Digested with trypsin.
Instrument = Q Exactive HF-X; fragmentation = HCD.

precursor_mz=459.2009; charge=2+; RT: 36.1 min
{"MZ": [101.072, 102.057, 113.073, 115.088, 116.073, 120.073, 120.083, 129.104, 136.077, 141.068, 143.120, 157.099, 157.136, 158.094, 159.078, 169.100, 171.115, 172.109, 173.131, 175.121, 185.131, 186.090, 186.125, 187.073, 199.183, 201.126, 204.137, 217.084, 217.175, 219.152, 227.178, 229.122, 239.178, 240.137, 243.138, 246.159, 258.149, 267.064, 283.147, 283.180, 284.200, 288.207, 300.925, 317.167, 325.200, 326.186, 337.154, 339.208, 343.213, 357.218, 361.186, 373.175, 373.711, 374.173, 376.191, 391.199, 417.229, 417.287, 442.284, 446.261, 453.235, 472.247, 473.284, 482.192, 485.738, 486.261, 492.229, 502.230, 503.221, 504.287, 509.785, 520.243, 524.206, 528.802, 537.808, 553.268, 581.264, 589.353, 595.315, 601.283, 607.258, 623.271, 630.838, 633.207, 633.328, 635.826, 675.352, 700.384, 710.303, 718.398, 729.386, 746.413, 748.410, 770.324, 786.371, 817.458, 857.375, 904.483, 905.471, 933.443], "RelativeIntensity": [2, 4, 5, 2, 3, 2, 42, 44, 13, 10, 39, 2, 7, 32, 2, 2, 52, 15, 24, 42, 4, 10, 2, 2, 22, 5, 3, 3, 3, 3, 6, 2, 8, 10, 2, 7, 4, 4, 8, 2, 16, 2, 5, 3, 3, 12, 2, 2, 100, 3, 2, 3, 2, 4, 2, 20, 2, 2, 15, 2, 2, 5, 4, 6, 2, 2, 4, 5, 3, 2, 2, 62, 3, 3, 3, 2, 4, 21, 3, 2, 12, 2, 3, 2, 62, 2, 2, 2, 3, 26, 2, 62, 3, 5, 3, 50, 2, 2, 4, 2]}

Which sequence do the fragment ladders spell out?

Charge 2+ and m/z 459.2009 put the neutral mass of the precursor at 916.387 Da.

The y ions, taken from the C-terminus, build up from water plus a proton (19.018):
y1 175.121: +156.103 = R
y 361.186: +186.065 = a gap that may be W, or A + D, or E + G (this step gives no order)
y 492.229: +131.043 = M
y 607.258: +115.029 = D
y 770.324: +163.066 = Y
Intact peptide (MH+) less the final y ion: 147.07 = F

These steps get as far as FYDM[186.065]R, leaving the gaps open.

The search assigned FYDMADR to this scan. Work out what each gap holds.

Gap 186.065 -> AD (186.064)
The peptide's calculated mass is 916.375 Da.

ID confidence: fairly confident
Peaks accounted for: 120.083 imm. F | 136.077 imm. Y | 158.094 y1-NH3 | 175.121 y1 | 283.147 a2 | 361.186 y3 | 492.229 y4 | 607.258 y5 | 770.324 y6
Apparently also in the isolation window: NADEKVEFVPAR (3+), giving 186.090 b2 | 246.159 y2 | 343.213 y3 | 442.284 y4 | 589.353 y5 | 718.398 y6 | 786.371 b7 | 933.443 b8